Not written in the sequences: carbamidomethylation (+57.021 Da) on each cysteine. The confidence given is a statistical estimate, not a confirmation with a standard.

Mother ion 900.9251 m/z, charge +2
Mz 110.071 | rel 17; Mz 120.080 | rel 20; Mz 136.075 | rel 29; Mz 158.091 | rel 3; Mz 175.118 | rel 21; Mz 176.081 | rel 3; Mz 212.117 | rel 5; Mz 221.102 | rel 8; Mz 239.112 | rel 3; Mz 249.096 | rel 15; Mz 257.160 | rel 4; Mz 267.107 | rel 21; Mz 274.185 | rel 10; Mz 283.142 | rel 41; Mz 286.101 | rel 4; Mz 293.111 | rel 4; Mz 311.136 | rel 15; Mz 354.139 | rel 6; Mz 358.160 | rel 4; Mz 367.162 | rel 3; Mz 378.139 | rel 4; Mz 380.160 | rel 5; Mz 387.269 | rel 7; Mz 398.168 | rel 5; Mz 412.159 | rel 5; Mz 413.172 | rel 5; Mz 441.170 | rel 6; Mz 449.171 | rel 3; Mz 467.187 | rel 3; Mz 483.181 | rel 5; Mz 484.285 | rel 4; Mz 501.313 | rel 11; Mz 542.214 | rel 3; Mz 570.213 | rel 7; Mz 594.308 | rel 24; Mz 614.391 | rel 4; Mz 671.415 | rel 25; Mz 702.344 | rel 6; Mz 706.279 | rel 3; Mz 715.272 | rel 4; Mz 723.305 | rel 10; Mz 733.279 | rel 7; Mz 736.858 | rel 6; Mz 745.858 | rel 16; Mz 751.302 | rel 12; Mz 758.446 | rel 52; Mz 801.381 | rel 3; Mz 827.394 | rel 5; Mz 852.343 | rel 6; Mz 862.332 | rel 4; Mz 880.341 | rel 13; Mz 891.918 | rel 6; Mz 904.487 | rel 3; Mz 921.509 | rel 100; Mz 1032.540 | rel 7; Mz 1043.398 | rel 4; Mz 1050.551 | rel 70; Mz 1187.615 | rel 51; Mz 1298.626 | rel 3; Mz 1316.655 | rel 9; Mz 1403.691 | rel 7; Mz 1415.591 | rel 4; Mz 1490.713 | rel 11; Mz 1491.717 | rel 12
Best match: FYSSEHEYSGLNIVR
Estimated confidence: near certain
PTMs: none
Intensity explained: 90%
Backbone bonds with an ion: 14 of 14
Organism: Homo sapiens
Fragment matches:
Mz 110.071 | rel 17 | ann imm(H); Mz 120.080 | rel 20 | ann imm(F); Mz 136.075 | rel 29 | ann imm(Y); Mz 158.091 | rel 3 | ann y1-17; Mz 175.118 | rel 21 | ann y1; Mz 176.081 | rel 3 | ann n/a; Mz 212.117 | rel 5 | ann n/a; Mz 221.102 | rel 8 | ann n/a; Mz 239.112 | rel 3 | ann internal EH-28; Mz 249.096 | rel 15 | ann internal EH-18; Mz 257.160 | rel 4 | ann y2-17; Mz 267.107 | rel 21 | ann internal EH; Mz 274.185 | rel 10 | ann y2; Mz 283.142 | rel 41 | ann a2; Mz 286.101 | rel 4 | ann n/a; Mz 293.111 | rel 4 | ann internal EY; Mz 311.136 | rel 15 | ann b2; Mz 354.139 | rel 6 | ann internal SEH; Mz 358.160 | rel 4 | ann n/a; Mz 367.162 | rel 3 | ann n/a; Mz 378.139 | rel 4 | ann n/a; Mz 380.160 | rel 5 | ann b3-18; Mz 387.269 | rel 7 | ann y3; Mz 398.168 | rel 5 | ann b3; Mz 412.159 | rel 5 | ann n/a; Mz 413.172 | rel 5 | ann n/a; Mz 441.170 | rel 6 | ann internal SSEH; Mz 449.171 | rel 3 | ann n/a; Mz 467.187 | rel 3 | ann b4-18; Mz 483.181 | rel 5 | ann internal SEHE; Mz 484.285 | rel 4 | ann y4-17; Mz 501.313 | rel 11 | ann y4; Mz 542.214 | rel 3 | ann n/a; Mz 570.213 | rel 7 | ann n/a; Mz 594.308 | rel 24 | ann y10^2; Mz 614.391 | rel 4 | ann y5; Mz 671.415 | rel 25 | ann y6; Mz 702.344 | rel 6 | ann y12^2; Mz 706.279 | rel 3 | ann n/a; Mz 715.272 | rel 4 | ann n/a; Mz 723.305 | rel 10 | ann a6; Mz 733.279 | rel 7 | ann n/a; Mz 736.858 | rel 6 | ann y13-18^2; Mz 745.858 | rel 16 | ann y13^2; Mz 751.302 | rel 12 | ann b6; Mz 758.446 | rel 52 | ann y7; Mz 801.381 | rel 3 | ann n/a; Mz 827.394 | rel 5 | ann y14^2; Mz 852.343 | rel 6 | ann a7; Mz 862.332 | rel 4 | ann b7-18; Mz 880.341 | rel 13 | ann b7; Mz 891.918 | rel 6 | ann precursor-18^2; Mz 904.487 | rel 3 | ann y8-17; Mz 921.509 | rel 100 | ann y8; Mz 1032.540 | rel 7 | ann y9-18; Mz 1043.398 | rel 4 | ann b8; Mz 1050.551 | rel 70 | ann y9; Mz 1187.615 | rel 51 | ann y10; Mz 1298.626 | rel 3 | ann n/a; Mz 1316.655 | rel 9 | ann y11; Mz 1403.691 | rel 7 | ann y12; Mz 1415.591 | rel 4 | ann n/a; Mz 1490.713 | rel 11 | ann y13; Mz 1491.717 | rel 12 | ann y13+i

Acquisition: The sample under study is from Homo sapiens. For digestion, trypsin was used. Fragmentation used: HCD.